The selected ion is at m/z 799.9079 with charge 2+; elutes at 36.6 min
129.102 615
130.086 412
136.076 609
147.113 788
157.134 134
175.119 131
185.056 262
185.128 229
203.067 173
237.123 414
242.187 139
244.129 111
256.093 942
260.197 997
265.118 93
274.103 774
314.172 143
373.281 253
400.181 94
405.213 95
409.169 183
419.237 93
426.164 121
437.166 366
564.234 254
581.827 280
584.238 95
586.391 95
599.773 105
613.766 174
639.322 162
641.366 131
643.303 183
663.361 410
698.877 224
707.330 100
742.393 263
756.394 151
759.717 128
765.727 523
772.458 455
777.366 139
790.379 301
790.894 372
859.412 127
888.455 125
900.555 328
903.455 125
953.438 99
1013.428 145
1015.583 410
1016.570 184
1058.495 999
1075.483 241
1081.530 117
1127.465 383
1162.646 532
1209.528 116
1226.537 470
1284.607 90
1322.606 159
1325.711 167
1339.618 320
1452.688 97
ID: DSAYFDKGENVIIK (99%)
Calculated mass: 1597.7988 Da
Share of listed intensity explained: 69%
From protein: non-specific serine/threonine protein kinase (PSYICH_LOCUS4557, A0A9P0CR31)
Taxon: Psylliodes chrysocephalus
Measured neutral mass: 1597.801 Da
Ions assigned:
- y1-H2O, 129.102
- y1-NH3, 130.086
- imm. Y, 136.076
- y1, 147.113
- b2-H2O, 185.056
- b2, 203.067
- y2-H2O, 242.187
- int(DK), 244.129
- b3-H2O, 256.093
- y2, 260.197
- b3, 274.103
- y3, 373.281
- int(GENV), 400.181
- a4, 409.169
- int(YFD), 426.164
- b4, 437.166
- b10^2, 564.234
- y10^2, 581.827
- b5, 584.238
- y5, 586.391
- b11^2, 613.766
- y11^2, 663.361
- y12^2, 698.877
- y13^2, 742.393
- y7, 772.458
- p-H2O^2, 790.894
- y8, 900.555
- b9, 1013.428
- y9, 1015.583
- b10, 1127.465
- y10, 1162.646
- b11, 1226.537
- y11, 1325.711
- b12, 1339.618
- b13, 1452.688

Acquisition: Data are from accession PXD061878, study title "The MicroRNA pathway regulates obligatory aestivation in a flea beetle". Source organism: Psylliodes chrysocephalus. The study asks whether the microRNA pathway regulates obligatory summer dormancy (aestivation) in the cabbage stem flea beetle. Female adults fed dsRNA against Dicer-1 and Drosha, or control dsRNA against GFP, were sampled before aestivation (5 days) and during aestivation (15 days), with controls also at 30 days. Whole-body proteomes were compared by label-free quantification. Proteins were subjected to digestion with trypsin. The instrument was Q Exactive, and the fragmentation method was HCD.